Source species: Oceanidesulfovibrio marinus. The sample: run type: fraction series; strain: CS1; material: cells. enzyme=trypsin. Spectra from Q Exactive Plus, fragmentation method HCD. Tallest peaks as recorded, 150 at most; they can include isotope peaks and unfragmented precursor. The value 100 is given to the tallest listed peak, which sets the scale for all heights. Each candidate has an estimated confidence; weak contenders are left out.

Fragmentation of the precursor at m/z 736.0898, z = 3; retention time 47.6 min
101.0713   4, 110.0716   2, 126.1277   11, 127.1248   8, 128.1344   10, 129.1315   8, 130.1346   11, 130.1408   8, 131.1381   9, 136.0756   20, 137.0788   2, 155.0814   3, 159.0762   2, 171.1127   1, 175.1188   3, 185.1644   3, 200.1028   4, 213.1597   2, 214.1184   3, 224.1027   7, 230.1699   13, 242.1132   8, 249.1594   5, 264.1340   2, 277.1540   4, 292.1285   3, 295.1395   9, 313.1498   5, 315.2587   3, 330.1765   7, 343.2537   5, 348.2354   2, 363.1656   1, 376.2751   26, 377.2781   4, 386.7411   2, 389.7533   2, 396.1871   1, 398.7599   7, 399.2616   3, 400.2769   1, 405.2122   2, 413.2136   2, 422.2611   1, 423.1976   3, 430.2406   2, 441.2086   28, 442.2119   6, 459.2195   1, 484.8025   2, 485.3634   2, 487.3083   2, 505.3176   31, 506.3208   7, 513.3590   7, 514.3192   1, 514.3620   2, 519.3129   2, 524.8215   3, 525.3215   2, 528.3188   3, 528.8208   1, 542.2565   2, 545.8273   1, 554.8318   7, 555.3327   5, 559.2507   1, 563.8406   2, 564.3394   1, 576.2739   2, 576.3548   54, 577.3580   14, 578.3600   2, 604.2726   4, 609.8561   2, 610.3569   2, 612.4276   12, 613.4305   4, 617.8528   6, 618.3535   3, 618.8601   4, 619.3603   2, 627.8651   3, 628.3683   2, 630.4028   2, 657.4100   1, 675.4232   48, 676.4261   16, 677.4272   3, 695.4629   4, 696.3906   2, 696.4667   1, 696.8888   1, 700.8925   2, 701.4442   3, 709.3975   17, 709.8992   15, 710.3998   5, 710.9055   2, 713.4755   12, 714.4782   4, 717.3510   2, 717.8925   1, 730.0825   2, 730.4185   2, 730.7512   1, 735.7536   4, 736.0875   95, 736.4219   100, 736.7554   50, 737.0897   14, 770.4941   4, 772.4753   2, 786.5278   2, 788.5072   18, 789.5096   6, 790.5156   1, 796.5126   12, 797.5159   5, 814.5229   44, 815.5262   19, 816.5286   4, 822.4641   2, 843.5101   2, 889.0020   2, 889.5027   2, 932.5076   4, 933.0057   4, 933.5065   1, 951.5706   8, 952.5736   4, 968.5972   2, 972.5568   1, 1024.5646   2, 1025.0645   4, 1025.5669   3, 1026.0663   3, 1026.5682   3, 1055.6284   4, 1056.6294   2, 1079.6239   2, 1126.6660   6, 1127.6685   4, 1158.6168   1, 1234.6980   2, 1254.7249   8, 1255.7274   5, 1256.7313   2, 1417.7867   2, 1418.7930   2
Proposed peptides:
  (tmt)-LEQGLNPVAPDAAIGRLSR (very likely)
Mods: a TMT 6/10/11-plex tag on the N-terminus
Error: +2.0 ppm
Matched intensity: 35%
Bonds covered: 5 of 18
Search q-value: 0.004
Measured neutral mass: 2205.248 Da
Peak annotations: 175.1188 y1 | 701.4442 y6 | 772.4753 y7 | 386.7411 y7 2+ | 843.5101 y8 | 422.2611 y8 2+ | 932.5076 y18 2+ | 343.2537 b1 | 514.3192 y4-NH3 | 315.2587 a1 | 730.0825 prec-H2O 3+ | 736.0875 prec 3+ | 101.0713 imm Q | 230.1699 intact tag | 126.1277 reporter ion | 127.1248 reporter ion | 128.1344 reporter ion | 129.1315 reporter ion | 130.1346 reporter ion | 130.1408 reporter ion | 131.1381 reporter ion | 730.4185 prec-H2O 3+ iso1 | 730.7512 prec-H2O 3+ iso2 | 736.4219 prec 3+ iso1 | 736.7554 prec 3+ iso2 | 737.0897 prec 3+ iso3 | 933.0057 y18 2+ iso1 | 933.5065 y18 2+ iso2
Probable second peptide in the scan: (tmt)-LGIVTTPGSAQYIVAEK(tmt), charge 3, m/z 735.77; its peaks: 376.2751 y1 | 400.2769 b2 | 505.3176 y2 | 513.3590 b3 | 576.3548 y3 | 612.4276 b4 | 675.4232 y4 | 713.4755 b5 | 788.5072 y5 | 814.5229 b6 | 951.5706 y6 | 968.5972 b8 | 1055.6284 b9 | 1079.6239 y7 | 1126.6660 b10 | 1254.7249 b11 | 1417.7867 b12